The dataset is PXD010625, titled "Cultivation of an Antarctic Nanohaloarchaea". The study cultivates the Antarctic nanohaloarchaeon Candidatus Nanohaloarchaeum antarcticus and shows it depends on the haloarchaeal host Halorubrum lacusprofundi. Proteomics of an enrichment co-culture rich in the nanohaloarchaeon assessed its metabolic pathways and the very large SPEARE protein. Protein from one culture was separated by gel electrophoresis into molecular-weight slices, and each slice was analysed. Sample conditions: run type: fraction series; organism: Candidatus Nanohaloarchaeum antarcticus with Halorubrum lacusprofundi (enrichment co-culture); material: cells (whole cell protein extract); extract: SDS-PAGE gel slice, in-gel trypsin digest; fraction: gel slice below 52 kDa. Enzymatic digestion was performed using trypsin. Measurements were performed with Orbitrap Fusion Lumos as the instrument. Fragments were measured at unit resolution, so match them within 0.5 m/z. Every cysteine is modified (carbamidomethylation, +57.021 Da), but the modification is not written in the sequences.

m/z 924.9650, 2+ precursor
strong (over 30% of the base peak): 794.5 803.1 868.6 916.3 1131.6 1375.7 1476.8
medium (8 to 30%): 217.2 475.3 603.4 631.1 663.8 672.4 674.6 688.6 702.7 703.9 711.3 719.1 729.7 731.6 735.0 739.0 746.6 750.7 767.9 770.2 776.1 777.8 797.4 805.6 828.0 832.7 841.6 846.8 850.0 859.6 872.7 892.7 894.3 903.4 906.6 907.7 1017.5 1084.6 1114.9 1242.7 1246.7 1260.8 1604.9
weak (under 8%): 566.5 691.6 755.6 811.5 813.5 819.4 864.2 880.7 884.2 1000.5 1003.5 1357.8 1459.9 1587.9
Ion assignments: p-H2O 2+ 916.3, y14 2+ 803.1, y13 1476.8, y15 2+ 868.6, y10 1131.6, y12 1375.7, y6 731.6, y11 1260.8, y9 1017.5, y5 603.4, y7 859.6, y13 2+ 739.0, y11 2+ 631.1, b11 1246.7, y12 2+ 688.6, y4 475.3, y14 1604.9, y7-H2O 841.6, y11-H2O 1242.7, a2 217.2, y10 2+ 566.5, y14-NH3 1587.9, y9-NH3 1000.5, y13-NH3 1459.9
Best match: LMQTDENTGKKQQATR (prob. 0.99)
Chemical formula: C74H129N25O28S; Precursor mass error: -0.3 ppm; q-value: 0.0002; Neutral mass: 1847.915 Da